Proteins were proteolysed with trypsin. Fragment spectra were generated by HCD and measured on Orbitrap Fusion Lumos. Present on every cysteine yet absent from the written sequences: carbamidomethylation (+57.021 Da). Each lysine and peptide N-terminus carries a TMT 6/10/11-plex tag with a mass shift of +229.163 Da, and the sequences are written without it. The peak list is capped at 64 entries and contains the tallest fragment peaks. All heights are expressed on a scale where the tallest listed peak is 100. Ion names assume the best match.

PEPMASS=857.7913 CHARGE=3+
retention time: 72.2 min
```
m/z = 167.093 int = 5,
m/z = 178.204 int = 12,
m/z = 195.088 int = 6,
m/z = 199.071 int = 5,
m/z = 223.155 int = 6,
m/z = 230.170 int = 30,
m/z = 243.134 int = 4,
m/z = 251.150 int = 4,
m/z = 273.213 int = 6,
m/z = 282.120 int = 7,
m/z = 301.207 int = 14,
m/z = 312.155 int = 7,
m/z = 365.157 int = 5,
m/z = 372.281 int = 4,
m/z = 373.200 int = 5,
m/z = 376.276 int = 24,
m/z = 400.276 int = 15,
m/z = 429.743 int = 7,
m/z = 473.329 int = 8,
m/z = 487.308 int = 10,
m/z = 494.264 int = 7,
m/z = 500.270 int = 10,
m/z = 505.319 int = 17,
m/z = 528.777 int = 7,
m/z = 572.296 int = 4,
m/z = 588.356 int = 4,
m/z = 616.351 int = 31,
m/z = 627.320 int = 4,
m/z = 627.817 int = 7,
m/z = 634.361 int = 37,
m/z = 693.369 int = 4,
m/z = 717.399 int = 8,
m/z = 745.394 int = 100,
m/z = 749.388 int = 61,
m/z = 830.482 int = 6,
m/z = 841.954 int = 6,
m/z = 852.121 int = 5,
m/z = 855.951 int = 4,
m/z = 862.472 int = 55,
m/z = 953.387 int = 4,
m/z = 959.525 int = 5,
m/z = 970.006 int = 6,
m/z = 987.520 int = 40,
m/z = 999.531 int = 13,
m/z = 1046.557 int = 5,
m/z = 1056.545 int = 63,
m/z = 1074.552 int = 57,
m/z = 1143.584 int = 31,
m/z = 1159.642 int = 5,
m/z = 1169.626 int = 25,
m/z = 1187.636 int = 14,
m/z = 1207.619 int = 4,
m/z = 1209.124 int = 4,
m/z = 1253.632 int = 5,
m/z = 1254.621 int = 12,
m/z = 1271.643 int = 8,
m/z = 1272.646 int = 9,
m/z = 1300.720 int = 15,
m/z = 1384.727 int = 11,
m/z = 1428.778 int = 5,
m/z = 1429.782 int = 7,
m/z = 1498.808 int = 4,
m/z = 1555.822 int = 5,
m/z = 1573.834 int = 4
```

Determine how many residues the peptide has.
It contains 19 residues.

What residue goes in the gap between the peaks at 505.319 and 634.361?
Gap: 129.042 | Match: glutamate (E) | Residue mass: 129.043

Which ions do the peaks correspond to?
745.394 is b5 | 1056.545 is y7 | 749.388 is y4 | 1074.552 is b8 | 862.472 is y5 | 987.520 is b7 | 634.361 is y3 | 616.351 is b4 | 1143.584 is y8 | 230.170 is whole tag | 1169.626 is b9-H2O | 376.276 is y1 | 505.319 is y2 | 400.276 is b2 | 1300.720 is b10 | 1187.636 is b9 | 301.207 is b1 | 999.531 is y6 | 1254.621 is y9-NH3 | 1384.727 is y10 | 487.308 is b3 | 500.270 is y6++ | 1272.646 is y9 isotope | 1271.643 is y9 | 717.399 is a5 | 627.817 is y9-NH3++ | 282.120 is int(SGH) | 528.777 is y7++ | 1429.782 is b11 isotope | 195.088 is int(GH) | 223.155 is int(HL-CO) | 273.213 is a1 | 1046.557 is a8 | 852.121 is precursor-NH3+++ | 1428.778 is b11 | 1253.632 is y9-H2O | 959.525 is a7 | 1159.642 is a9 | 167.093 is int(GH-CO) | 588.356 is a4 | 572.296 is y8++ | 251.150 is int(HL) | 243.134 is int(EI) | 372.281 is a2 | 627.320 is y9-H2O++

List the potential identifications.
AVSEEIESILQSGHLDEEK
Conf.: very strong, 99%